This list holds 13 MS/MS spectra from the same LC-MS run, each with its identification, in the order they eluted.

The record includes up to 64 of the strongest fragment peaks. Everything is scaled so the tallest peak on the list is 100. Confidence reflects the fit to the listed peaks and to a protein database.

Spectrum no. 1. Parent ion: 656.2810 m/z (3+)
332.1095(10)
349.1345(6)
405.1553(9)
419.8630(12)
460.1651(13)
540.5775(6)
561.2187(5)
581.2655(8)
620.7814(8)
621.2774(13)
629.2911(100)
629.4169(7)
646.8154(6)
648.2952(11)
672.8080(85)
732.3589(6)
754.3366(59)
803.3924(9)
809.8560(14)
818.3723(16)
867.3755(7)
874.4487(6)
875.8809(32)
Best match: SEDQYSPGGQTNC(+57.02)RPDR
Reliability: strong, 90%
Cleavages seen: 5 of 16; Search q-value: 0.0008
Peak annotations: [(332.1095, "b3"), (460.1651, "b4"), (620.7814, "y11-NH3++"), (621.2774, "y11-NH3++ M+1"), (629.2911, "y11++"), (672.8080, "y12++"), (754.3366, "y13++"), (809.8560, "y14-NH3++"), (818.3723, "y14++"), (867.3755, "y15-NH3++"), (875.8809, "y15++")]

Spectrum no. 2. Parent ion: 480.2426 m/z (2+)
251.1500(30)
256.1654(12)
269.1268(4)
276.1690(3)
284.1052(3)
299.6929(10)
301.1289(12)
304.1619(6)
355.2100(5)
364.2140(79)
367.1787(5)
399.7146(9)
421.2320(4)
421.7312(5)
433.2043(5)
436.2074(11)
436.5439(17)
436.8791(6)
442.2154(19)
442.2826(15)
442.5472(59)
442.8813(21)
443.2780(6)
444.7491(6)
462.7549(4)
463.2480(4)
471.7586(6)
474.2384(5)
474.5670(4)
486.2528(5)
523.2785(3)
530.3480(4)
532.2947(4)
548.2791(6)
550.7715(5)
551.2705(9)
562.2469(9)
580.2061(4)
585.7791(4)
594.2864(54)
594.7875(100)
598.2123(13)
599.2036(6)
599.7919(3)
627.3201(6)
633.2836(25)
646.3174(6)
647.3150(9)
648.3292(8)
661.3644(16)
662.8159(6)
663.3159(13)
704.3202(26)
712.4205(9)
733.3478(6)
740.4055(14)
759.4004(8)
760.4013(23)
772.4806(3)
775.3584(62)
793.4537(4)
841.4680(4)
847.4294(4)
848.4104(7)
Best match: ALAAAEEER
Reliability: very strong, 99%
Cleavages seen: 6 of 8; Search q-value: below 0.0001; Protein match: Endonuclease MutS2 (mutS2, A0AAE6G1J7)
Peak annotations: [(256.1654, "b3"), (304.1619, "y2"), (433.2043, "y3"), (436.2074, "y8-NH3++"), (562.2469, "y4"), (633.2836, "y5"), (704.3202, "y6"), (775.3584, "y7")]

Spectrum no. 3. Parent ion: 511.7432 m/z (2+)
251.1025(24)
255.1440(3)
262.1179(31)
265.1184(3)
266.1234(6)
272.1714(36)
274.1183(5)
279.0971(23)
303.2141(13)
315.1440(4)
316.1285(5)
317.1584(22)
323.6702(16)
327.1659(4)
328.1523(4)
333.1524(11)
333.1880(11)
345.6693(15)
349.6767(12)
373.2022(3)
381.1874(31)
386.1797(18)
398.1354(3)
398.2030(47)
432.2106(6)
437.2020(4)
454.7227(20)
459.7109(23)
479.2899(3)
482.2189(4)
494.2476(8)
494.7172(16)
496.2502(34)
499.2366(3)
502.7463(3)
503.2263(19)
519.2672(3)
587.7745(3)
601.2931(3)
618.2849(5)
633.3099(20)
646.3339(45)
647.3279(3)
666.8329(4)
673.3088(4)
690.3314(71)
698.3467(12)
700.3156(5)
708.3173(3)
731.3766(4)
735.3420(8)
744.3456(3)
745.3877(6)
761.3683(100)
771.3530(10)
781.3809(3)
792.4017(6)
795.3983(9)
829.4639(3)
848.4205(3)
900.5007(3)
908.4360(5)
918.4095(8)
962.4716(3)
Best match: NFAGHYSAR
Reliability: very strong, 99%
Cleavages seen: 6 of 8; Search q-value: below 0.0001
Peak annotations: [(251.1025, "internal YS"), (262.1179, "b2"), (266.1234, "internal AGH"), (315.1440, "b3-H2O"), (316.1285, "b3-NH3"), (317.1584, "y5++"), (333.1524, "b3"), (333.1880, "y3"), (345.6693, "y6++"), (381.1874, "y7++"), (454.7227, "y8++"), (496.2502, "y4"), (503.2263, "p-NH3++"), (633.3099, "y5"), (673.3088, "y6-NH3"), (690.3314, "y6"), (744.3456, "y7-NH3"), (761.3683, "y7"), (908.4360, "y8")]

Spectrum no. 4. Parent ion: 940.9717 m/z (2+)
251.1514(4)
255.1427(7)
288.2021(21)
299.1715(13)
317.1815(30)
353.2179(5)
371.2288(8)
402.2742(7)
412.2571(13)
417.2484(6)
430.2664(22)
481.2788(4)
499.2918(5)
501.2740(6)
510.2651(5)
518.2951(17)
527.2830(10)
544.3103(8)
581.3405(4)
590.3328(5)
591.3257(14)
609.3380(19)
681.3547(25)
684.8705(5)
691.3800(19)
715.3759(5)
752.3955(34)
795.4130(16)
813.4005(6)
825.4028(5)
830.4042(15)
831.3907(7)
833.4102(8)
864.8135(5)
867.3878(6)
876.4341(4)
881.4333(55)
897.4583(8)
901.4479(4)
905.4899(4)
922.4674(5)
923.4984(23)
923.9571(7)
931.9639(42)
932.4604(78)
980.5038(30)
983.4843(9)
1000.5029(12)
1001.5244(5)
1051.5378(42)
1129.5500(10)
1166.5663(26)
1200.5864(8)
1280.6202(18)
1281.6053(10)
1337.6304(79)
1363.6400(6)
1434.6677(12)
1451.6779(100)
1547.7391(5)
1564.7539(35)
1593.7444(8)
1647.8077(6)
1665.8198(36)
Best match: SKTINGNDAVEAYTELR
Reliability: very strong, 99%
Cleavages seen: 15 of 16; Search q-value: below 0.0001
Peak annotations: [(288.2021, "y2"), (299.1715, "b3-H2O"), (317.1815, "b3"), (402.2742, "a4"), (412.2571, "b4-H2O"), (417.2484, "y3"), (430.2664, "b4"), (501.2740, "y4-NH3"), (518.2951, "y4"), (527.2830, "b5-NH3"), (544.3103, "b5"), (681.3547, "y5"), (715.3759, "b7"), (752.3955, "y6"), (830.4042, "b8"), (833.4102, "y15++"), (881.4333, "y7"), (897.4583, "y16++"), (901.4479, "b9"), (931.9639, "p-H2O++"), (932.4604, "p-NH3++"), (980.5038, "y8"), (983.4843, "b10-NH3"), (1000.5029, "b10"), (1051.5378, "y9"), (1129.5500, "b11"), (1166.5663, "y10"), (1200.5864, "b12"), (1280.6202, "y11"), (1337.6304, "y12"), (1363.6400, "b13"), (1434.6677, "y13-NH3"), (1451.6779, "y13"), (1547.7391, "y14-NH3"), (1564.7539, "y14"), (1593.7444, "b15"), (1647.8077, "y15-H2O"), (1665.8198, "y15")]

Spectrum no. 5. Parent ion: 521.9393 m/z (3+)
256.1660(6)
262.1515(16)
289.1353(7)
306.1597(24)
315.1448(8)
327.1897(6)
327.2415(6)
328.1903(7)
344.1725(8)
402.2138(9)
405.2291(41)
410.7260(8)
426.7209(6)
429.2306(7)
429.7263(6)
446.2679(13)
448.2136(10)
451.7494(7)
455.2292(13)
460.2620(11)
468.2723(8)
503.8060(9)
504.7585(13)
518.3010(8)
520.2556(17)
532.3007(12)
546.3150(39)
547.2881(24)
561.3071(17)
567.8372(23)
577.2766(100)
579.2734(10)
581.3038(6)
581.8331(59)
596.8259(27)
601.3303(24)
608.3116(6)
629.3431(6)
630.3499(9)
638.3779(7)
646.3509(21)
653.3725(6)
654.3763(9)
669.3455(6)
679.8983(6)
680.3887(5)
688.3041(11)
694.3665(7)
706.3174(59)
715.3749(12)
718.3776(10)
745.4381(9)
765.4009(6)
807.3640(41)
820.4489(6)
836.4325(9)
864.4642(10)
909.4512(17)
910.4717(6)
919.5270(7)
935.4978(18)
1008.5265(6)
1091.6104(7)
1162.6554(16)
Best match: GAGWALVGHNPSLER
Reliability: very strong, 99%
Cleavages seen: 8 of 14; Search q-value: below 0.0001
Peak annotations: [(426.7209, "y7++"), (455.2292, "y8++"), (504.7585, "y9++"), (561.3071, "y10++"), (596.8259, "y11++"), (601.3303, "y5"), (694.3665, "b8-H2O"), (715.3749, "y6"), (718.3776, "y13++"), (909.4512, "y8"), (1008.5265, "y9")]
Probably mixed in: VKVEVVHSGVGAITEGDVMR (4+, m/z 521.28): y2 306.1597, b3 327.2415, y3 405.2291, y4 520.2556, y5 577.2766, y6 706.3174, y7 807.3640, b12 1162.6554

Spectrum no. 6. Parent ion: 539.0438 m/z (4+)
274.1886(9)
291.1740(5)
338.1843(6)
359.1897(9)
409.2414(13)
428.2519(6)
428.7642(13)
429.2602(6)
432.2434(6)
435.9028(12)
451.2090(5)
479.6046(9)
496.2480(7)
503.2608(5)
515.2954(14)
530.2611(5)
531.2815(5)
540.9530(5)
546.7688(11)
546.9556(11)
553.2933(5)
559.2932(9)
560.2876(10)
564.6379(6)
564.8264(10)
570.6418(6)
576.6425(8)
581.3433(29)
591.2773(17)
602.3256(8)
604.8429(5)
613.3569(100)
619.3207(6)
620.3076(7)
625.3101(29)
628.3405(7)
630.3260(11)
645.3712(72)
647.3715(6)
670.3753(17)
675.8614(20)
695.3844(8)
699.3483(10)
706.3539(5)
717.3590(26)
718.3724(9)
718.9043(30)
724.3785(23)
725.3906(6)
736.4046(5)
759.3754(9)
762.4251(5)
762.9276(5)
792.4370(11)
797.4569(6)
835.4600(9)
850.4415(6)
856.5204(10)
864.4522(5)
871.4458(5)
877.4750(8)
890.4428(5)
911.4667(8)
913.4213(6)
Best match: AKIDMASPNPVLRDPPIYR
Reliability: very strong, 99%
Cleavages seen: 10 of 18; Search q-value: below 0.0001; Protein match: Glutamine--tRNA ligase (glnS, A0AAE6KRV6)
Peak annotations: [(338.1843, "y2"), (359.1897, "b7++"), (409.2414, "y10+++"), (428.2519, "b4"), (479.6046, "y12+++"), (515.2954, "y8++"), (559.2932, "b5"), (564.8264, "y9++"), (581.3433, "internal PVLRD"), (604.8429, "y10-NH3++"), (613.3569, "y10++"), (628.3405, "y5-NH3"), (630.3260, "b6"), (645.3712, "y5"), (670.3753, "y11++"), (699.3483, "b7-H2O"), (717.3590, "b7"), (718.9043, "y12++"), (762.4251, "y13++"), (762.9276, "y13++ M+1")]

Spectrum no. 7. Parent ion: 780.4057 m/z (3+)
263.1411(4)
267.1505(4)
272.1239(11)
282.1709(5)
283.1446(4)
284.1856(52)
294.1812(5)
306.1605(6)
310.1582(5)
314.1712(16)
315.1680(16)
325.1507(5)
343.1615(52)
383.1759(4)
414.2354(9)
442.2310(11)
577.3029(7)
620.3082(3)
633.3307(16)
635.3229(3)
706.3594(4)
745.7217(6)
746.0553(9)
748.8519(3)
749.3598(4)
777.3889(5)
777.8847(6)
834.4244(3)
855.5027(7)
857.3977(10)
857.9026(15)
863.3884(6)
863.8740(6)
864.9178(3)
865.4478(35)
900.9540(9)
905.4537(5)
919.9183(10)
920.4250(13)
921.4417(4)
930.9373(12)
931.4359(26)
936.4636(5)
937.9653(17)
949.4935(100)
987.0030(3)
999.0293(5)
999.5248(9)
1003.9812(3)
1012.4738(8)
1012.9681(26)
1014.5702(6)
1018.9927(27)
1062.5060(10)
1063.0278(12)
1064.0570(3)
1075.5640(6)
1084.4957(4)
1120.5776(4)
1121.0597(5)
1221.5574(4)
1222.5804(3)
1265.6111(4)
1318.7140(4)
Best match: VDGAVPAPGEKDKGLAQALSEMR
Reliability: very strong, 99%
Cleavages seen: 12 of 22; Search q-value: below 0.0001; Protein match: Xaa-Pro aminopeptidase (pepP, Q1DAR8)
Peak annotations: [(272.1239, "b3"), (306.1605, "y2"), (315.1680, "a4"), (325.1507, "b4-H2O"), (343.1615, "b4"), (414.2354, "a5"), (442.2310, "b5"), (635.3229, "y5"), (706.3594, "y6"), (834.4244, "y7"), (865.4478, "y16++"), (900.9540, "y17++"), (905.4537, "y8"), (949.4935, "y18++"), (999.0293, "y19++"), (999.5248, "y19++ M+1"), (1075.5640, "y10"), (1120.5776, "y22++")]

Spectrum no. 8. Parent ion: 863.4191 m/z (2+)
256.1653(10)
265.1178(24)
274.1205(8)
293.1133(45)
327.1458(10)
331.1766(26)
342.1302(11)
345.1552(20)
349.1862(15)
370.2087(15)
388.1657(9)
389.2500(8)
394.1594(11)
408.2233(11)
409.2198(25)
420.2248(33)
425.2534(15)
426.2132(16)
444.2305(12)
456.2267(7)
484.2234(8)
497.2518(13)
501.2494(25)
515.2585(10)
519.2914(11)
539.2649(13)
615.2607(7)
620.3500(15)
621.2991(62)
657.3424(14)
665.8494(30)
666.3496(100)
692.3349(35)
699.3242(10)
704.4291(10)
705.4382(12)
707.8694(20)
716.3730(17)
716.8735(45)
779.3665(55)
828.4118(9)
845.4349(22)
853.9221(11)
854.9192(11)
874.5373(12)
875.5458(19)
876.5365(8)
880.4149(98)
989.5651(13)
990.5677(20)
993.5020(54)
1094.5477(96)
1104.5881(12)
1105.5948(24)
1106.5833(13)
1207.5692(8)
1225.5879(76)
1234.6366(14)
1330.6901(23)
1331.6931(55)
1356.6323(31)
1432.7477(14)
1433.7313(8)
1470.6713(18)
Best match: AALNMMTLTSAPDYAR
Reliability: very strong, 99%
Cleavages seen: 10 of 15; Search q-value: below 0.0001
Peak annotations: [(256.1653, "b3"), (370.2087, "b4"), (409.2198, "y3"), (484.2234, "b5-NH3"), (497.2518, "y9++"), (501.2494, "b5"), (539.2649, "y10-NH3++"), (615.2607, "b6-NH3"), (621.2991, "y5"), (692.3349, "y6"), (779.3665, "y7"), (828.4118, "b8-H2O"), (880.4149, "y8"), (993.5020, "y9"), (1094.5477, "y10"), (1207.5692, "y11-H2O"), (1225.5879, "y11"), (1356.6323, "y12"), (1470.6713, "y13")]
Probably mixed in: YETPEDNGITTLLTR (2+, m/z 861.93): b2 293.1133, y3 389.2500, b3 394.1594, y6 704.4291, y8 874.5373

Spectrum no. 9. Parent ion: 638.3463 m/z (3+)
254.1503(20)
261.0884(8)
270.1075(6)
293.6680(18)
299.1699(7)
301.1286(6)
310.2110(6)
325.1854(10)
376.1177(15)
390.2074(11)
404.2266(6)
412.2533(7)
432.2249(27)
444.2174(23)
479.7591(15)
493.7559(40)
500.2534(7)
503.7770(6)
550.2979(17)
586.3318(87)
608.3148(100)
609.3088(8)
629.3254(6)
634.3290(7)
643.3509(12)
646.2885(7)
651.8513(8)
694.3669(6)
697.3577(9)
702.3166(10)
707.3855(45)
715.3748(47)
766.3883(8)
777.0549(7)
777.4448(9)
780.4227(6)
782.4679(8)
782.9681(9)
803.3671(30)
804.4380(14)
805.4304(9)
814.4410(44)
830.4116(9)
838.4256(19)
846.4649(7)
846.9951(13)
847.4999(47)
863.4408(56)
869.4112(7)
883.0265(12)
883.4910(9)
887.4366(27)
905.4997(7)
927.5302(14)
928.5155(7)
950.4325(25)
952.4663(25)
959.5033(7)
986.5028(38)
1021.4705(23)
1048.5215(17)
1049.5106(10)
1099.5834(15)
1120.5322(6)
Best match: EHLHELAGVLVEPVQSR
Reliability: very strong, 99%
Cleavages seen: 8 of 16; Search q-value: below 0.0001
Peak annotations: [(293.6680, "y5++"), (325.1854, "internal PVQ"), (390.2074, "y3"), (444.2174, "b8++"), (493.7559, "b9++"), (550.2979, "b10++"), (586.3318, "y5"), (646.2885, "b5"), (697.3577, "y6-H2O"), (715.3748, "y6"), (814.4410, "y7"), (830.4116, "b7"), (869.4112, "b8-H2O"), (883.4910, "y16-H2O++"), (887.4366, "b8"), (927.5302, "y8"), (986.5028, "b9"), (1099.5834, "b10")]
Probably mixed in: MEDVGGTSWNMVGFQTR (3+, m/z 638.95): b2 261.0884, b3 376.1177, y3 404.2266, y5 608.3148, y6 707.3855, y7 838.4256, y8 952.4663

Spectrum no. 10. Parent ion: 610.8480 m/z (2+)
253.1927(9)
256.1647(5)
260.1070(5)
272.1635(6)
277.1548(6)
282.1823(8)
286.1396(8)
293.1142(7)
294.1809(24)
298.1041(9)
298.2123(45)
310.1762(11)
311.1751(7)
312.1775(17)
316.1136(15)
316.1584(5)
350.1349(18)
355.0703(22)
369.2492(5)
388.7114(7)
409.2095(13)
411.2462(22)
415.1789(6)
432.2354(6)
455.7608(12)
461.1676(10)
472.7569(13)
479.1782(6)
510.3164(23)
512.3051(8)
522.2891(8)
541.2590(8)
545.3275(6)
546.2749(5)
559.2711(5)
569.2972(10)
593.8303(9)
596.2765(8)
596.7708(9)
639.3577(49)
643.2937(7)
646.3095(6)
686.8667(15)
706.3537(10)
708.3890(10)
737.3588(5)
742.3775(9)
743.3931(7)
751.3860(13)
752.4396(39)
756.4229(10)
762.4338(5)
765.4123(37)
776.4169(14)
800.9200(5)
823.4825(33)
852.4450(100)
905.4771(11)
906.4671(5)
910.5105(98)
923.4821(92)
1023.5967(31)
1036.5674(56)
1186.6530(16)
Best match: ALLASGVSLDFK
Reliability: very strong, 99%
Cleavages seen: 8 of 11; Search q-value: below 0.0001; Protein match: Ankyrin repeat protein (BHS09_21825, A0AAE6G1Q8)
Peak annotations: [(277.1548, "y2-NH3"), (294.1809, "y2"), (298.2123, "b3"), (369.2492, "b4"), (409.2095, "y3"), (522.2891, "y4"), (708.3890, "y6"), (765.4123, "y7"), (852.4450, "y8"), (905.4771, "y9-H2O"), (923.4821, "y9"), (1036.5674, "y10")]
Probably mixed in: EVVEGEYLSALEVVHR (3+, m/z 610.32): y2 312.1775, y3 411.2462, y4 510.3164, y5 639.3577, b6 643.2937, y6 752.4396, y7 823.4825, y8 910.5105, y9 1023.5967, y10 1186.6530

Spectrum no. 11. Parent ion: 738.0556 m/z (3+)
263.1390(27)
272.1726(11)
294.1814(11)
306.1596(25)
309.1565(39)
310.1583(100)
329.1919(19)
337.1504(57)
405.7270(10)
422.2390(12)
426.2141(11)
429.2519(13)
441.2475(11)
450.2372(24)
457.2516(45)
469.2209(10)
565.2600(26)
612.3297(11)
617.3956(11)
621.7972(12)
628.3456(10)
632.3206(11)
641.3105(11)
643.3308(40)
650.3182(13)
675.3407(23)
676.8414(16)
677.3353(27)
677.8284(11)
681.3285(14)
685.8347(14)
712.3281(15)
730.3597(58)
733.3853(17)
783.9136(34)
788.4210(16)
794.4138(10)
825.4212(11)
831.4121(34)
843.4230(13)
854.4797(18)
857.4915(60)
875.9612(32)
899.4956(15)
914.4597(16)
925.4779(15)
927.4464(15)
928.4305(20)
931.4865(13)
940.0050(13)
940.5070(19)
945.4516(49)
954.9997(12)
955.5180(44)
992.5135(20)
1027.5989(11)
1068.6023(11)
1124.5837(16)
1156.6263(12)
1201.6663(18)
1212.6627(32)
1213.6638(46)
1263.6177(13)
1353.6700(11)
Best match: WFKPSDLHSSGIPLVLMER
Reliability: strong, 90%
Cleavages seen: 8 of 18; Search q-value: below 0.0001; Protein match: Helix-turn-helix transcriptional regulator (BHS09_10560, A0AAE6FY23)
Peak annotations: [(306.1596, "a2"), (429.2519, "y7++"), (621.7972, "b11++"), (783.9136, "y14++"), (857.4915, "y7"), (875.9612, "y16++"), (931.4865, "y17-NH3++"), (940.0050, "y17++"), (940.5070, "y17++ M+1"), (954.9997, "b17++"), (1027.5989, "y9"), (1201.6663, "y11")]
Probably mixed in: PKEPGALDFIAKNTSWGAGPR (3+, m/z 738.06): y2 272.1726, y3 329.1919, y5 457.2516, y6 643.3308, y7 730.3597, y8 831.4121, y9 945.4516

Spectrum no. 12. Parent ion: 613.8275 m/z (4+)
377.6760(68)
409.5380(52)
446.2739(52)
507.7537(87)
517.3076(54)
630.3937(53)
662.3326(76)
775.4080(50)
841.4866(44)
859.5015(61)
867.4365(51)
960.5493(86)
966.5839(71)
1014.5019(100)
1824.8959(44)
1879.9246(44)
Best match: HFHAFGGLFPNPAVTSAALAAVTR
Reliability: strong, 90%
Cleavages seen: 8 of 23; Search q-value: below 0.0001
Peak annotations: [(377.6760, "b7++"), (446.2739, "y4"), (507.7537, "b9++"), (517.3076, "y5"), (630.3937, "y6"), (841.4866, "y9-H2O"), (859.5015, "y9"), (867.4365, "b8"), (960.5493, "y10"), (1014.5019, "b9")]

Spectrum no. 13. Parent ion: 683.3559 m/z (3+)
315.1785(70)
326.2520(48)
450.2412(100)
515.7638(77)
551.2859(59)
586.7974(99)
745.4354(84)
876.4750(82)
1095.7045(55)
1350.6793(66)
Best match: HIAPHTLEMAAMWAVLTR
Reliability: strong, 90%
Cleavages seen: 5 of 17; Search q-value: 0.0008
Peak annotations: [(450.2412, "b8++"), (515.7638, "b9++"), (551.2859, "b10++"), (586.7974, "b11++"), (745.4354, "y6"), (876.4750, "y7")]

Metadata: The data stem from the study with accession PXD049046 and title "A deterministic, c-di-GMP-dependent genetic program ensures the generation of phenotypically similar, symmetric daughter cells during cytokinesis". The sample was taken from Myxococcus xanthus. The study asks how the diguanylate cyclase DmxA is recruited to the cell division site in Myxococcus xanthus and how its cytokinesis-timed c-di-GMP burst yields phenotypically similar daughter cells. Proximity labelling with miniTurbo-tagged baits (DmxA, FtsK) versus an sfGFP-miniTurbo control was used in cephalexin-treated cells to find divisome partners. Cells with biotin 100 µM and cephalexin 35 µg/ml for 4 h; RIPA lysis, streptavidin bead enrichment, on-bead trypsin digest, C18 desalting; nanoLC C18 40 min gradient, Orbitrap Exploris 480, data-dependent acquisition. The protease here was trypsin. Instrument: Orbitrap Exploris 480, HCD.